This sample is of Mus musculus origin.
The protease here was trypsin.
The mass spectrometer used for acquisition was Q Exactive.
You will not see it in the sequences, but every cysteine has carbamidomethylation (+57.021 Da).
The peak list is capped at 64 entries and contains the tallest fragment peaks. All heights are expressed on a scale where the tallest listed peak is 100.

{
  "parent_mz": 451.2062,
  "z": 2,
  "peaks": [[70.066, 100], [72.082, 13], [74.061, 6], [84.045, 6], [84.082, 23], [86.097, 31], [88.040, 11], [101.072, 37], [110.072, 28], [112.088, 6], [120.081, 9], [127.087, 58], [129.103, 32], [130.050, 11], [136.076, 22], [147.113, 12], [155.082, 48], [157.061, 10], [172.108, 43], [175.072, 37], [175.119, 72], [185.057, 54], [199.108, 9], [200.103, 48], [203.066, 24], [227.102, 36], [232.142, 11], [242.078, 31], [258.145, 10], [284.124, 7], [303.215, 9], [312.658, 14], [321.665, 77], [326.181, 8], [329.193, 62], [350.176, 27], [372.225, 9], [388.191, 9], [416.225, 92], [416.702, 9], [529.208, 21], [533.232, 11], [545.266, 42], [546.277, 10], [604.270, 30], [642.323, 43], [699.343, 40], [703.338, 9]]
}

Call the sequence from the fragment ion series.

The precursor m/z of 451.2062 at charge 2+ translates to a neutral mass of 900.398 Da.

y fragments, read from the C-terminus, starting with one water and one proton (19.018):
y1 175.119: +156.101 = R
y2 232.142: +57.023 = G
y3 329.193: +97.051 = P
y4 416.225: +87.032 = S
y5 545.266: +129.041 = E
y6 642.323: +97.057 = P
y7 699.343: +57.020 = G
Interval from the last y ion to the full peptide (MH+): 202.06 = a gap (could be A + M, or D + S, in either order)

The steps fix [202.06]GPESPGR, where a mass stands for residues that they leave open.

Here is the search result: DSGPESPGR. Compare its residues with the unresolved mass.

202.06: DS, 202.059 by calculation
Peptide mass: 900.394 Da (calculated).

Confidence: secure
Peaks accounted for: 70.066 imm P, 84.045 imm E-H2O, 88.040 a1, 112.088 imm R-NH3, 127.087 int(GP-CO), 155.082 int(GP), 175.072 a2, 175.119 y1, 185.057 b2-H2O, 199.108 int(PE-CO), 200.103 y4-NH3++, 203.066 b2, 227.102 int(PE), 232.142 y2, 242.078 b3-H2O, 284.124 int(GPE), 312.658 y6-H2O++, 321.665 y6++, 329.193 y3, 350.176 y7++, 416.225 y4, 545.266 y5, 546.277 y5 M+1, 642.323 y6, 699.343 y7